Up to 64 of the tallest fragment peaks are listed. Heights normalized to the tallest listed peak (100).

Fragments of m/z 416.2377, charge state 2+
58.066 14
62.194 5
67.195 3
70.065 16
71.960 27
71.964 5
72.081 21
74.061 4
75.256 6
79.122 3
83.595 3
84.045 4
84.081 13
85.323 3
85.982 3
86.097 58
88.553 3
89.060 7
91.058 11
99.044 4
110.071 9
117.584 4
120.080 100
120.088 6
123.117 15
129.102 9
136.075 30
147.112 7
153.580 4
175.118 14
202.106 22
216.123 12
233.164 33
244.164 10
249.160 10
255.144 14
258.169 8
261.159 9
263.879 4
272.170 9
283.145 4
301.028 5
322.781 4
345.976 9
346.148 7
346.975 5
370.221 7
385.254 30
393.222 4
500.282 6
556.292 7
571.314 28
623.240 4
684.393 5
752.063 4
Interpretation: FLADIPR - 99%
PTMs: none; Molecular formula: C39H62N10O10; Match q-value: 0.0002; Protein's organism: Nitrospira moscoviensis; Precursor neutral mass: 830.461 Da; Order not fixed by the main ion series: none
Peaks accounted for:
120.080 → imm. F
86.097 → imm. L/I
233.164 → a2
385.254 → y3
571.314 → y5
70.065 → imm. P
175.118 → y1
255.144 → y2-NH3
272.170 → y2
261.159 → b2
500.282 → y4
684.393 → y6

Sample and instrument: Origin (species): Nitrospira moscoviensis. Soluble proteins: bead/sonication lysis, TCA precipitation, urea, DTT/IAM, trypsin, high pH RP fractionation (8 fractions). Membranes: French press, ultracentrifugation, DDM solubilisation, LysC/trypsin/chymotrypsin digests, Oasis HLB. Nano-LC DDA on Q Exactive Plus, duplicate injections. The sample: run type: fraction series; strain: M-1; genome: NZ_CP011801.1; material: cells; medium: NOB mineral salts medium with nitrite; setting: membrane bioreactor, steady state; extract: soluble protein fraction, high pH reversed-phase fractionated; fraction: high pH fraction 5. The digest was prepared with trypsin.